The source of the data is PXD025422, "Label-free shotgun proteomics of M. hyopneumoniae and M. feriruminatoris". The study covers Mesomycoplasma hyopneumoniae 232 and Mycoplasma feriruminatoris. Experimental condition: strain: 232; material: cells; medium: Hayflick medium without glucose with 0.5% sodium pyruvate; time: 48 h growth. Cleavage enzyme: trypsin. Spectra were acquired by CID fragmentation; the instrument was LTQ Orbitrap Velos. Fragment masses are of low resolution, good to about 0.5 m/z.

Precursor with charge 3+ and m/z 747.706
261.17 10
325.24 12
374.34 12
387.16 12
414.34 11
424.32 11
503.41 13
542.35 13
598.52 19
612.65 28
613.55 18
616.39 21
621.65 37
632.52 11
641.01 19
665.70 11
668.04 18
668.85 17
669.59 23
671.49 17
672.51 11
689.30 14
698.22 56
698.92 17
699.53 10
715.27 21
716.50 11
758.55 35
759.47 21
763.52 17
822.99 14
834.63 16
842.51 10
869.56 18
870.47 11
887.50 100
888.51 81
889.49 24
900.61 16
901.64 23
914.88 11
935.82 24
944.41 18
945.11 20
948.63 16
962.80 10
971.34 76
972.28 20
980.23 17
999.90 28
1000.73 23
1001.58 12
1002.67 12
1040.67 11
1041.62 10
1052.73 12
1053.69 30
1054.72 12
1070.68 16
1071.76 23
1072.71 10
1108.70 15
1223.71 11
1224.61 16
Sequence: GLIADQDQAQNSIESEQLGPK 99%
Modified residues: none
Elemental formula: C93H153N27O37
Monoisotopic mass: 2240.0921 Da
Matched intensity: 35%
Protein match: Uncharacterized protein (mhp279, Q601C3)
Position in protein: 395-415
Species: Mesomycoplasma hyopneumoniae
Measured neutral mass: 2240.096 Da
What each peak is: y4 at 414.34, y5 at 542.35, b6 at 598.52, b12-18^2+ at 612.65, b12^2+ at 621.65, y12^2+ at 665.70, y6 at 671.49, y7 at 758.55, y7 isotope at 759.47, y8-18 at 869.56, y8-18 isotope at 870.47, y8 at 887.50, b17^2+ at 914.88, y17^2+ at 944.41, b18^2+ at 971.34, b19^2+ at 999.90, b10 at 1040.67